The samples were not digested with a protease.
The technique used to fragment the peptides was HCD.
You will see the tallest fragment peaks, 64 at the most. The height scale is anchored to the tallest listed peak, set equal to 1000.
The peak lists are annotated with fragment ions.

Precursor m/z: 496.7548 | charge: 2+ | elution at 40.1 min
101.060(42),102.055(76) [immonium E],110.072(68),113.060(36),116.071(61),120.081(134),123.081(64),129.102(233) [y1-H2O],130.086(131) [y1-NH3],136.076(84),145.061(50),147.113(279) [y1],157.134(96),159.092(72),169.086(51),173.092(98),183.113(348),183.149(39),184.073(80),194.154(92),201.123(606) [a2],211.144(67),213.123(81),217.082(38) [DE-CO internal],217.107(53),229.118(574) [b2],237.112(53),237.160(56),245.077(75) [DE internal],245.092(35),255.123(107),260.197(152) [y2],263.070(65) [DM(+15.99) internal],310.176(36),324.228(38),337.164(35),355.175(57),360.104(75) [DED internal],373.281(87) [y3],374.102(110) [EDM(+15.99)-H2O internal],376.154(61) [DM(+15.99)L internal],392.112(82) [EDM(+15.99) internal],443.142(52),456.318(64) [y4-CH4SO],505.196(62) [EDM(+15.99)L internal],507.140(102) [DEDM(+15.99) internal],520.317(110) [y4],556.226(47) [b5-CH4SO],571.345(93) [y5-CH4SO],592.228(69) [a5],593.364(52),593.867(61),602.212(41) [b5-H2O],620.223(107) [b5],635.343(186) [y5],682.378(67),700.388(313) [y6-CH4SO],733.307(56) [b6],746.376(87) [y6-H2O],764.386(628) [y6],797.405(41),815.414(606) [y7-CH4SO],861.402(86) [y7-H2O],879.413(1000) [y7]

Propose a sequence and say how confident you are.
  LDEDM(+15.99)LLK [very high]

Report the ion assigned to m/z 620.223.
For m/z 620.223, the assignment is b5: the first 5 residues (LDEDM), charge 1+.